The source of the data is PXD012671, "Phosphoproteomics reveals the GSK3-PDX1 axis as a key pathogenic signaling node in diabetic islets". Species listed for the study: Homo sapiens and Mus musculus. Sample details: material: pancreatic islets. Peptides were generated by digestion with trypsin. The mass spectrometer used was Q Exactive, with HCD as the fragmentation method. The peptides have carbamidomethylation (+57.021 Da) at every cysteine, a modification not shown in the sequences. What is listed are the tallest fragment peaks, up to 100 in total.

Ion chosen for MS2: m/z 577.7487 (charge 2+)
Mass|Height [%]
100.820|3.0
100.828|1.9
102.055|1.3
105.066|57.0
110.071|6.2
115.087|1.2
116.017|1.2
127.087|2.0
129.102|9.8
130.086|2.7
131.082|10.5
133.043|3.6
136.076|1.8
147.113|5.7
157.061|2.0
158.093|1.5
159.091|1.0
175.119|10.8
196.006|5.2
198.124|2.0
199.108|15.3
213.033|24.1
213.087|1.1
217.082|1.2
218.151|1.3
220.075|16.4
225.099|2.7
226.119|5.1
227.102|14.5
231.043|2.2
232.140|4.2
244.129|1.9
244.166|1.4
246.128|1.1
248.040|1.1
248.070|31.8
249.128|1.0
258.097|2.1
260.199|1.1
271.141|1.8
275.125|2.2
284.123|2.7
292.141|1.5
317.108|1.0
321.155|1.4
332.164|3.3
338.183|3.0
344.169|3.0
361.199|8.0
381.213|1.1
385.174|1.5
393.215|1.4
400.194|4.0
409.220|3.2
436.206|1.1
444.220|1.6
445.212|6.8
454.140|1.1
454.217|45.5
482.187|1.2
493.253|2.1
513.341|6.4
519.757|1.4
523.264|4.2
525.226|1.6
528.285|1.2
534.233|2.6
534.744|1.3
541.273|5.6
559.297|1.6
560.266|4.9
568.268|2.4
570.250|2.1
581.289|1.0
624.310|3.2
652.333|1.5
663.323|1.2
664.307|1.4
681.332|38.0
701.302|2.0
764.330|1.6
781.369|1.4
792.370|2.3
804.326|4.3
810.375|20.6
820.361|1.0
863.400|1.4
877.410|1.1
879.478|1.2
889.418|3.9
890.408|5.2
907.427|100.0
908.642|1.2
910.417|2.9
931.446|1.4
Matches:
1) SCPEGTNAYR - 99%
Error: +0.5 ppm | Share of listed intensity explained: 59% | Cleavages seen: 9 of 9 | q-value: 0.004 | Cleavage: one end was not made by the enzyme | Residues the ladder does not order: none
Interpreted peaks:
- 907.427: y8
- 454.217: y8^2
- 681.332: y6
- 248.070: b2
- 810.375: y7
- 220.075: a2
- 199.108: int(PE-CO)
- 227.102: int(PE)
- 175.119: y1
- 445.212: y8-H2O^2
- 890.408: y8-NH3
- 523.264: y4
- 889.418: y8-H2O
- 133.043: C(cam) immonium
- 332.164: y6-H2O^2
- 409.220: y3
- 624.310: y5
- 338.183: y2
- 284.123: int(PEG)
- 534.233: y9^2
- 792.370: y7-H2O
- 570.250: int(PEGTNA)
- 136.076: Y immonium
- 525.226: y9-H2O^2
- 158.093: y1-NH3
- 385.174: int(PEGT)
- 664.307: y6-NH3
- 321.155: y2-NH3
- 102.055: E immonium
- 663.323: y6-H2O